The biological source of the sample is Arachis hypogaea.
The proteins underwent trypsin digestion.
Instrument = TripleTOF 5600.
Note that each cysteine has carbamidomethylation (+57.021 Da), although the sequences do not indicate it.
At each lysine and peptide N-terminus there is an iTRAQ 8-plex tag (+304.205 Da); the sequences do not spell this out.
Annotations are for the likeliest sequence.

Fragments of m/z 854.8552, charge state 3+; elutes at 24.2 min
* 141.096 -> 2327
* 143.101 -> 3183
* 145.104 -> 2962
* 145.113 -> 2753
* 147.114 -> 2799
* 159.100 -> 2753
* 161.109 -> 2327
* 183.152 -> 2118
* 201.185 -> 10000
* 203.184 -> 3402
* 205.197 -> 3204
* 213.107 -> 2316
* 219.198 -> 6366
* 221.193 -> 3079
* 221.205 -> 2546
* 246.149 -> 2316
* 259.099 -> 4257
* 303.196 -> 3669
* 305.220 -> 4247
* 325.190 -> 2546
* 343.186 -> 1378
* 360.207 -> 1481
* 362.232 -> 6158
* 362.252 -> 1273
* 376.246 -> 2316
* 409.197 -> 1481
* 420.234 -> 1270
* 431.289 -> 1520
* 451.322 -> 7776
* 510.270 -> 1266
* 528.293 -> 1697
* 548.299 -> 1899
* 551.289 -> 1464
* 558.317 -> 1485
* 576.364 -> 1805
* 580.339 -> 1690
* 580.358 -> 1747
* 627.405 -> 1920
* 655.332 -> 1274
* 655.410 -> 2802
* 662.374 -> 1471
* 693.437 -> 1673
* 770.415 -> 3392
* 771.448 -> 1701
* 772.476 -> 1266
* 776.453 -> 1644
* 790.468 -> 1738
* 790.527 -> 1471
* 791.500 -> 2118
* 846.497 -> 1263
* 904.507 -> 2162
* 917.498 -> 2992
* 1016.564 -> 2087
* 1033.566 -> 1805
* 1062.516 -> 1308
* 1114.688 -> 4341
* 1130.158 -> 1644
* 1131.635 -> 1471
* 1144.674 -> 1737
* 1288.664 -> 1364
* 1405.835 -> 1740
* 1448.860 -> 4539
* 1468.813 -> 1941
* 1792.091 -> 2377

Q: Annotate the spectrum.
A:
y1 +K 451.322
y2 +E 580.358
y3 +I 693.437
b1 +G 362.232
b4 +PPV 655.410
b6 +DF 917.498
b7 +V 1016.564
b8 +K 1448.860
y4-H2O 772.476
a2 431.289
a4 627.405

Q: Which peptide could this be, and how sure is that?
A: GPPVDFVKPINPIEK (confident, 99%)

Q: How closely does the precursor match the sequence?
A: m/z (calc) = 854.8523; error = +3.4 ppm.

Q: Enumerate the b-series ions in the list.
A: b1, b4, b6, b7 and b8.

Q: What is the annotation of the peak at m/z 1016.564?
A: The identity of the m/z 1016.564 peak is b7: the first 7 residues (GPPVDFV), charge 1+.

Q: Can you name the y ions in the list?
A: y1, y2 and y3.